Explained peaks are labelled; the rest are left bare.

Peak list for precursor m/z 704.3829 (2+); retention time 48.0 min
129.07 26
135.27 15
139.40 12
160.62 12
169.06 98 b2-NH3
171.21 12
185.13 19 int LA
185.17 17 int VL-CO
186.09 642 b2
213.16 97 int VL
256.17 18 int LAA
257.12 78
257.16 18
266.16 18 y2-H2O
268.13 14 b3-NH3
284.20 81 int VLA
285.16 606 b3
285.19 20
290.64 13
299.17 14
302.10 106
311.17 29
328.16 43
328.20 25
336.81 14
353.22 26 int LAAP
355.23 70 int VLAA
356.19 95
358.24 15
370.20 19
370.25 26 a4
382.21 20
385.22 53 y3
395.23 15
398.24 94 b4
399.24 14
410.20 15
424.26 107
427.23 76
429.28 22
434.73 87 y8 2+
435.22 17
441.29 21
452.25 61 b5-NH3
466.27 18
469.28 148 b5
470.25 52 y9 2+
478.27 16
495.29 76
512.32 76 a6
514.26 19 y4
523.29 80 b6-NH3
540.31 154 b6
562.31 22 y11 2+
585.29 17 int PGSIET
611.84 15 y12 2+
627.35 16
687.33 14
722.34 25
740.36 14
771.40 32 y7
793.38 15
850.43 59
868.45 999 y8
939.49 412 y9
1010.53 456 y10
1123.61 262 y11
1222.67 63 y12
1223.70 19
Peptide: GQVLAAPGSIETHK (very strong, 99%)
Molecular formula: C61H102N18O20 | Calculated monoisotopic mass: 1406.7518 Da | Cleavages seen: 8 of 13 | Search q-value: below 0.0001 | Source protein: Elongation factor Tu (tuf, A0A3S6QPR2) | Measured neutral mass: 1406.751 Da

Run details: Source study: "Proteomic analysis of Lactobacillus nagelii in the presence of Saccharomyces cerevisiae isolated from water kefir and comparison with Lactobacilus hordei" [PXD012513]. Recorded for this sample: organism: Liquorilactobacillus hordei; strain: TMW 1.1822; material: whole culture cells; treatment: none (single culture); time: 10 hour; medium: water kefir medium. The peptides result from digestion with trypsin. How were the spectra acquired? On Q Exactive HF, using HCD.